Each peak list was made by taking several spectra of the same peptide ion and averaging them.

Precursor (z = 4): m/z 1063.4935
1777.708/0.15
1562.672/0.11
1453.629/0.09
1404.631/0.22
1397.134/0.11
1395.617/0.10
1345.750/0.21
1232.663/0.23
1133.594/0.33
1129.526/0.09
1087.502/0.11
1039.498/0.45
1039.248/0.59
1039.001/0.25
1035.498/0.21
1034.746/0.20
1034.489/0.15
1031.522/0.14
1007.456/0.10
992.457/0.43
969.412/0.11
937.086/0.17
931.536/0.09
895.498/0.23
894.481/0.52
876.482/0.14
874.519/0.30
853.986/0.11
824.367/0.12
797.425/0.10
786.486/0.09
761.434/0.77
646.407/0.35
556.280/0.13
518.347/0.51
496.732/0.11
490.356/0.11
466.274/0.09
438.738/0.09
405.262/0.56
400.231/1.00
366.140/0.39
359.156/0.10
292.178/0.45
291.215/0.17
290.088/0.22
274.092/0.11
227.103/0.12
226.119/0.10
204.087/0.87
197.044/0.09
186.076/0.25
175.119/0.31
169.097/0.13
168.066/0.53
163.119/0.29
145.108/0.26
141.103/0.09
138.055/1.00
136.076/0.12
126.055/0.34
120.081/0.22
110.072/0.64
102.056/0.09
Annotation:
- 175.12: y1
- 400.23: y3
- 824.37: y7
- 992.46: y9
- 496.73: y9(2+)
- 1129.53: y10
- 1453.63: y25(2+)
- 969.41: y25(3+)
- 292.18: b1
- 405.26: b2
- 518.35: b3
- 646.41: b4
- 761.43: b5
- 874.52: b6
- 931.54: b7
- 1133.59: b9
- 1232.66: b10
- 1345.75: b11
- 556.28: y5-H3PO4
- 797.43: y8-H3PO4
- 894.48: y9-H3PO4
- 1087.50: y19-H2O(2+)
- 1404.63: y25-H3PO4(2+)
- 490.36: a3
- 1039.00: precursor-H3PO4(4+)
- 141.10: internal PA-CO
- 169.10: internal PA
- 226.12: internal PQ
- 227.10: internal PE
- 359.16: internal GSDV
- 102.06: Imm-E
- 110.07: Imm-H
- 120.08: Imm-F
- 136.08: Imm-Y
- 145.11: whole tag
- 895.50: y9-H3PO4 13C
- 1039.25: precursor-H3PO4(4+) 13C
- 1039.50: precursor-H3PO4(4+) 13C2
Proposed sequence: [iTRAQ4plex]-FILQDLGSDVIPEDDEERGELYDDVDHPAAVSS[Phospho]PQR
ID confidence: likely
Close rivals: [iTRAQ4plex]-FILQDLGSDVIPEDDEERGELYDDVDHPAAVS[Phospho]SPQR (long shot)
Too few site-determining ions to place the modification firmly.
Protein: Src kinase-associated phosphoprotein 2 (Skap2, Q3UND0)
Position in protein: 216-251

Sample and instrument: In terms of species, the sample is from Mus musculus. Dissociation method: HCD.